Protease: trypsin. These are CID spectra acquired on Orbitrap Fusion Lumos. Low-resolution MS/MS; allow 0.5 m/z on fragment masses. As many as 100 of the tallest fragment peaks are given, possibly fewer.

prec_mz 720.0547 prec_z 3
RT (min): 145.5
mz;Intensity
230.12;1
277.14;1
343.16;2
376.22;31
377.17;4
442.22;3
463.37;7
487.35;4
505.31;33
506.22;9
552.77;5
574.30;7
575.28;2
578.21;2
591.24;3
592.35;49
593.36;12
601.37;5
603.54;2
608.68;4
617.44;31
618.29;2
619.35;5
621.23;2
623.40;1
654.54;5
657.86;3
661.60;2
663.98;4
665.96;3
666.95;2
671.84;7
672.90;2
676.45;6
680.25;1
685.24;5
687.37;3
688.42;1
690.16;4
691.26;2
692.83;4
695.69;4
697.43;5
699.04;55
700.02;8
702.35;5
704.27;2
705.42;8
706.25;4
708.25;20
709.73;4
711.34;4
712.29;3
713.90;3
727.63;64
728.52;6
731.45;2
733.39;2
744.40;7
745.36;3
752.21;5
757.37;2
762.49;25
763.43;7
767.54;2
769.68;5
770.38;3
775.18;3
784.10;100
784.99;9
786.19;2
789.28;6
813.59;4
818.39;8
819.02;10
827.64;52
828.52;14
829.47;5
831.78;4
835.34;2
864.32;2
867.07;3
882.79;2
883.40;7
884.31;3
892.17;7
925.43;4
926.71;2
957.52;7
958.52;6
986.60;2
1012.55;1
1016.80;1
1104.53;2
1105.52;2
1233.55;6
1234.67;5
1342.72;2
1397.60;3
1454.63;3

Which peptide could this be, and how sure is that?
[+229.1629]-IVSWLEM[+15.9949]EYGLSEK[+229.1629] [0.99]

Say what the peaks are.
784.10 -> b11^2+ | 727.63 -> b10^2+ | 699.04 -> b9^2+ | 827.64 -> b12^2+ | 592.35 -> y3 | 505.31 -> y2 | 376.22 -> y1 | 617.44 -> b8^2+ | 762.49 -> y5 | 593.36 -> y3 isotope | 506.22 -> y2 isotope | 705.42 -> y4 | 574.30 -> y3-18 | 957.52 -> b6 | 763.43 -> y5 isotope | 744.40 -> y5-18 | 1233.55 -> b8 | 1234.67 -> b8 isotope | 601.37 -> y8^2+ | 552.77 -> b7^2+ | 697.43 -> b4-18 | 377.17 -> y1 isotope | 487.35 -> y2-18 | 925.43 -> y6 | 706.25 -> y4 isotope | 665.96 -> y9^2+ | 745.36 -> y5-18 isotope | 1104.53 -> b7

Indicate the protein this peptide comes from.
Peptidyl-prolyl cis-trans isomerase FKBP5 (FKBP5, Q13451), residues 294 to 307.

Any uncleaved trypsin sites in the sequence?
None.